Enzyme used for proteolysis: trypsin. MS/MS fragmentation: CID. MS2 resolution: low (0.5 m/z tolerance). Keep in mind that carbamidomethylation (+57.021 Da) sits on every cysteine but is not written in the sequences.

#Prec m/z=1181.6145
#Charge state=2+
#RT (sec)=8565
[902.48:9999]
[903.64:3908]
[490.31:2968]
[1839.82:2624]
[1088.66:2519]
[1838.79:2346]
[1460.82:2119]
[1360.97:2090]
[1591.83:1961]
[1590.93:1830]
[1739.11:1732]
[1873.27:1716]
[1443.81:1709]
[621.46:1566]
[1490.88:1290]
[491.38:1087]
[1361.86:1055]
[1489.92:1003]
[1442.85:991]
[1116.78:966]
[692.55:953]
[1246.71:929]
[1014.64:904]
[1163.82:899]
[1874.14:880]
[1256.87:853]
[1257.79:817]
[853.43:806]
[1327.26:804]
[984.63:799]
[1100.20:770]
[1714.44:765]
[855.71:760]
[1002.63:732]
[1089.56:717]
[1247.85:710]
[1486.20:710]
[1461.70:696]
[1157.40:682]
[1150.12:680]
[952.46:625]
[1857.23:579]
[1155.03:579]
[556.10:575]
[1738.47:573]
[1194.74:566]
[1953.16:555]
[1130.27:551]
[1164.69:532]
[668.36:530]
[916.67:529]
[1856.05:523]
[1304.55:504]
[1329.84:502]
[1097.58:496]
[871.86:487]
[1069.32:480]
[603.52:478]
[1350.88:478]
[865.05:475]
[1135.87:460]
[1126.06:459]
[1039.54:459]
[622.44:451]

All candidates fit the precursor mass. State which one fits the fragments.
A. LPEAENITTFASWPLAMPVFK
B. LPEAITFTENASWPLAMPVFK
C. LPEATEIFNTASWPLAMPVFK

The answer is B, LPEAITFTENASWPLAMPVFK.

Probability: 0.99
Fragment ions: {"y(4)": 490.31, "y(4) isotope": 491.38, "y(5)-H2O": 603.52, "y(5)": 621.46, "y(5) isotope": 622.44, "y(6)": 692.55, "b(8)-H2O": 855.71, "y(8)": 902.48, "y(8) isotope": 903.64, "b(9)-H2O": 984.63, "b(9)": 1002.63, "y(9)": 1088.66, "y(9) isotope": 1089.56, "b(10)": 1116.78, "y(11)": 1246.71, "y(11) isotope": 1247.85, "b(12)-H2O": 1256.87, "y(12)": 1360.97, "y(12) isotope": 1361.86, "b(13)-H2O": 1442.85, "b(13)-NH3": 1443.81, "b(13)": 1460.82, "b(13) isotope": 1461.70, "y(13)": 1489.92, "y(14)": 1590.93, "y(14) isotope": 1591.83, "y(16)": 1838.79, "y(16) isotope": 1839.82, "b(17)-NH3": 1856.05, "b(17)-NH3 isotope": 1857.23, "b(17)": 1873.27, "b(17) isotope": 1874.14, "b(18)-NH3": 1953.16}